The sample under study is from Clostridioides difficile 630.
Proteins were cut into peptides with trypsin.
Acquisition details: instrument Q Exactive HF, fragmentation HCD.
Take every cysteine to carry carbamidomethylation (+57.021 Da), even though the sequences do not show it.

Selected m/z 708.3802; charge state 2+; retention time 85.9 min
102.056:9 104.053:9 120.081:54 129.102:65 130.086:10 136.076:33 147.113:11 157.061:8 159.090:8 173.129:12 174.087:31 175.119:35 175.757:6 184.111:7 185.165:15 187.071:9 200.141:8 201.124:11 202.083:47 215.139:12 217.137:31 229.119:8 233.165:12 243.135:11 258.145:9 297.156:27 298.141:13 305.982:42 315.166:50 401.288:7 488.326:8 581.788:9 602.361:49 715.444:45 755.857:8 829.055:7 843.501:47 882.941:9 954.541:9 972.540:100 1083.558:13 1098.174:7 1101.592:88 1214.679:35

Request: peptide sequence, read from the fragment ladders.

Precursor at m/z 708.3802 and 2+, hence neutral mass 1414.746 Da.

The y series is read from the C-terminus and starts from water plus a proton (19.018):
y1 175.119: +156.101 = R
y3 401.288: +226.169 = perhaps L/I + L/I
y4 488.326: +87.038 = S
y5 602.361: +114.035 = N
y6 715.444: +113.083 = L/I
y7 843.501: +128.057 = Q
y8 972.540: +129.039 = E
y9 1101.592: +129.052 = E
y10 1214.679: +113.087 = L/I
Mass difference, last y ion to MH+: 201.07 = a gap consistent with N + S

b ions, from the N-terminus, starting at a proton (1.007):
b2 202.083: +201.076 = a gap consistent with N + S
b3 315.166: +113.083 = L/I

What the steps support is <gap 201.076>LEEQLNS<gap 226.169>R; they leave the rest open. Each L may be isoleucine.

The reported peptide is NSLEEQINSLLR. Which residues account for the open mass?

- NS: calculated 201.075, observed 201.076
- LL: calculated 226.168, observed 226.169
Total: 1414.742 Da calculated, 1414.746 Da from the precursor.

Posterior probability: 0.99
Marked peaks: 102.056 = immonium E, 173.129 = int. SL-CO, 174.087 = a2, 175.119 = y1, 201.124 = int. SL, 202.083 = b2, 215.139 = int. LE-CO, 243.135 = int. LE, 297.156 = b3-H2O, 298.141 = b3-NH3, 315.166 = b3, 401.288 = y3, 488.326 = y4, 602.361 = y5, 715.444 = y6, 843.501 = y7, 954.541 = y8-H2O, 972.540 = y8, 1101.592 = y9, 1214.679 = y10